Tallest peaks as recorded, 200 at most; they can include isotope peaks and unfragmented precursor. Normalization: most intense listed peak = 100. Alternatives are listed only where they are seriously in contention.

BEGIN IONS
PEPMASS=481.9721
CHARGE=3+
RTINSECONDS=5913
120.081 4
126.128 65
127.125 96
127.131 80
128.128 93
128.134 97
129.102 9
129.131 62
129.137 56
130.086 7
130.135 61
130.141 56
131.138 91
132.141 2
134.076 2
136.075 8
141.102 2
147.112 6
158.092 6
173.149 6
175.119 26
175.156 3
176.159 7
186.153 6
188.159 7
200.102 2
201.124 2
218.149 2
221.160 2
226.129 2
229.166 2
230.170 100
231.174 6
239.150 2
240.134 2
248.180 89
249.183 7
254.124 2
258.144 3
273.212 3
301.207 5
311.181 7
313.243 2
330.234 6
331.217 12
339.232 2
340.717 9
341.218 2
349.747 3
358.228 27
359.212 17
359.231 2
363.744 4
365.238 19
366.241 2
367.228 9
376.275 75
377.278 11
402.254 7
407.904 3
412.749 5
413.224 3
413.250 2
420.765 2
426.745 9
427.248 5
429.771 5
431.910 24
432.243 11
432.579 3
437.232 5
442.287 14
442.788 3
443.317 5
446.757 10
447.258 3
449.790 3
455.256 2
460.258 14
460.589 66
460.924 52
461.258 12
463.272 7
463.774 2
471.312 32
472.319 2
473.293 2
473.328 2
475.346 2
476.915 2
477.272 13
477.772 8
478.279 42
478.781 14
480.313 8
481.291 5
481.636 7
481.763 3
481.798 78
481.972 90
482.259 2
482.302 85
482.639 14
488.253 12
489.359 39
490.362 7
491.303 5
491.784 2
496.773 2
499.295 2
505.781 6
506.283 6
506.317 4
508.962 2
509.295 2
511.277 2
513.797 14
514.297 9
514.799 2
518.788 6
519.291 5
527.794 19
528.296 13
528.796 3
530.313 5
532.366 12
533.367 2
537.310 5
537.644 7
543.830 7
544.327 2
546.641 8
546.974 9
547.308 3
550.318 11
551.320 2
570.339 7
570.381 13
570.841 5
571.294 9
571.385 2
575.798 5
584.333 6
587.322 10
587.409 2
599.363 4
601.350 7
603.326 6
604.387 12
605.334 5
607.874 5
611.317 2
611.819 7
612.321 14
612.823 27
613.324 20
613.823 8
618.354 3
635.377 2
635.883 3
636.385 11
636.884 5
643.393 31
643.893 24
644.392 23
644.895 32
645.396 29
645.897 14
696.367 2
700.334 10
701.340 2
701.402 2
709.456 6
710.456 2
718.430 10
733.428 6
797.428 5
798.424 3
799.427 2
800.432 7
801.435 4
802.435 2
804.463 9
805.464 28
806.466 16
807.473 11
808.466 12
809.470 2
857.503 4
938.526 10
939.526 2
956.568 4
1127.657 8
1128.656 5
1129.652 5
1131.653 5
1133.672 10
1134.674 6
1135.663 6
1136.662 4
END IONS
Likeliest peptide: (tmt)-QIVRNDIK(tmt) (99%)
Formula: C58[13C]8H116N16[15N]2O17
Theoretical neutral mass: 1442.8975 Da
Matched intensity: 46%
Backbone bonds with an ion: 7 of 7
From protein: Serrate RNA effector molecule homolog (SRRT, Q9BXP5)
Neutral mass: 1442.894 Da
Residues whose order the peaks leave open: none
Assignments:
ion	m/z
tag reporter	126.128
tag reporter	127.125
tag reporter	127.131
tag reporter	128.128
tag reporter	128.134
tag reporter	129.131
tag reporter	129.137
tag reporter	130.135
tag reporter	130.141
tag reporter	131.138
tag reporter iso1	132.141
intact tag	230.170
intact tag iso1	231.174
a1	330.234
b1	358.228
b1 iso1	359.231
b4 2+	363.744
y1	376.275
y1 iso1	377.278
b5 2+	420.765
a2	443.317
b2	471.312
b2 iso1	472.319
b6 2+	478.279
b6 2+ iso1	478.781
p 3+	481.972
y2	489.359
y2 iso1	490.362
b3	570.381
b3 iso1	571.385
y3	604.387
y4-NH3	701.402
b4-NH3	709.456
b4-NH3 iso1	710.456
y4	718.430
y5-NH3	857.503
b6-NH3	938.526
b6-NH3 iso1	939.526
y6-NH3	956.568

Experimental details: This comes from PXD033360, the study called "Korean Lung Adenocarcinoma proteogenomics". Sampled organism(s): Homo sapiens. Recorded for this sample: material: lung tissue; clinical group: never-smoker lung adenocarcinoma without EGFR or ALK alteration; extract: tryptic peptides, high-pH reversed-phase fraction, global proteome; fraction: 7. Enzymatic digestion was performed using trypsin. Instrument and fragmentation method: Q Exactive, HCD.